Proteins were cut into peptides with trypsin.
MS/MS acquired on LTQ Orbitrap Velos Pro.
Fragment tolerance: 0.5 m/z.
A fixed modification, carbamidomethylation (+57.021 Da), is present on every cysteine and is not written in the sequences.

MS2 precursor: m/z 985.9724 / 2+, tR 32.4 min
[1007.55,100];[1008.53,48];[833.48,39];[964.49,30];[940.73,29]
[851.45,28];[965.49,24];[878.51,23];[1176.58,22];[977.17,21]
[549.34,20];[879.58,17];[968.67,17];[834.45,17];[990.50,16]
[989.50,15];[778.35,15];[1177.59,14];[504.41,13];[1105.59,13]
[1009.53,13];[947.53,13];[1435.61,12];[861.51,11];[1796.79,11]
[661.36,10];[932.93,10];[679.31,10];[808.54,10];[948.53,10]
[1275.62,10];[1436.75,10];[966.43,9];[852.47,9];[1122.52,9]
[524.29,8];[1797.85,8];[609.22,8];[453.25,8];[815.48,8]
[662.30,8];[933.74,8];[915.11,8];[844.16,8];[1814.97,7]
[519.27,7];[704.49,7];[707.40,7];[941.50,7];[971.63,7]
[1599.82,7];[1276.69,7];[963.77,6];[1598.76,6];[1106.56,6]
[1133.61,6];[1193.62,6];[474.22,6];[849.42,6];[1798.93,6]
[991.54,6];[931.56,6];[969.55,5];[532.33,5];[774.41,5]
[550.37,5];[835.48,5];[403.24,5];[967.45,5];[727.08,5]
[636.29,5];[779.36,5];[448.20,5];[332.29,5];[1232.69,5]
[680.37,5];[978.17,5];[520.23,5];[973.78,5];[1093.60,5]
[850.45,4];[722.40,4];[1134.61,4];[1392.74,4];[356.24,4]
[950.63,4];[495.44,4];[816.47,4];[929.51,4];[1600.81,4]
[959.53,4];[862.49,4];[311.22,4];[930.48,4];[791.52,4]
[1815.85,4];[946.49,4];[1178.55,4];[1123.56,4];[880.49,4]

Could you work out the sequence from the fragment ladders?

The precursor has m/z 985.9724 and charge 2+, which gives a neutral mass of 1969.930 Da.

y ions in order from the C-terminus, measured from water plus a proton (19.018):
y? 549.34: +530.32 = an unread stretch
y? 791.52: +242.18 = possibly E + L/I, or K/Q + N (order not shown)
y? 878.51: +86.99 = S
y? 1007.55: +129.04 = E
y? 1122.52: +114.97 = D
y? 1193.62: +71.10 = A
From: last y ion; to: whole peptide (MH+); difference: 777.32 = an unread stretch

Stepping through the b ions from the N-terminus, beginning from a proton (1.007):
b? 356.24: +355.23 = an unread stretch
b? 519.27: +163.03 = Y
b? 679.31: +160.04 = C(+57.02)
b? 778.35: +99.04 = V
b? 849.42: +71.07 = A
b? 964.49: +115.07 = D
b? 1093.60: +129.11 = E
b? 1796.79: +703.19 = an unread stretch
Difference between MH+ less water and the last b ion: 156.14 = R

The complement of y 549.34 lies 374.19 from b 1796.79: an unread stretch

From these steps alone: [gap 355.23]YCVADES[gap 242.18][gap 374.19]R.

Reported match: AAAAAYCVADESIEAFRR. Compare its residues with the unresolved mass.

355.23 = AAAAA (calculated 355.186)
242.18 = IE (calculated 242.127)
374.19 = AFR (calculated 374.207)
Peptide mass: 1969.932 Da (calculated).

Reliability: near certain
Fragment ions:
356.24 → b5+
519.27 → b6+
532.33 → y4-NH3+
549.34 → y4+
550.37 → y4+ 13C
661.36 → y5-NH3+ or b7-H2O+
679.31 → b7+
680.37 → b7+ 13C
774.41 → y6-NH3+
778.35 → b8+
779.36 → b8+ 13C
791.52 → y6+
808.54 → y13++
849.42 → b9+
861.51 → y7-NH3+
862.49 → y7-NH3+ 13C
878.51 → y7+
915.11 → y16++
946.49 → b10-H2O+
950.63 → y17++
964.49 → b10+
965.49 → b10+ 13C
977.17 → precursor-H2O++
989.50 → y8-H2O+
990.50 → y8-NH3+
991.54 → y8-NH3+ 13C
1007.55 → y8+
1008.53 → y8+ 13C
1093.60 → b11+
1105.59 → y9-NH3+
1106.56 → y9-NH3+ 13C
1122.52 → y9+
1123.56 → y9+ 13C
1176.58 → y10-NH3+
1177.59 → y10-NH3+ 13C
1193.62 → y10+
1275.62 → b13-H2O+ or y11-NH3+
1435.61 → y12-NH3+
1436.75 → y12-NH3+ 13C
1598.76 → y13-NH3+
1599.82 → y13-NH3+ 13C
1796.79 → b17+
1797.85 → b17+ 13C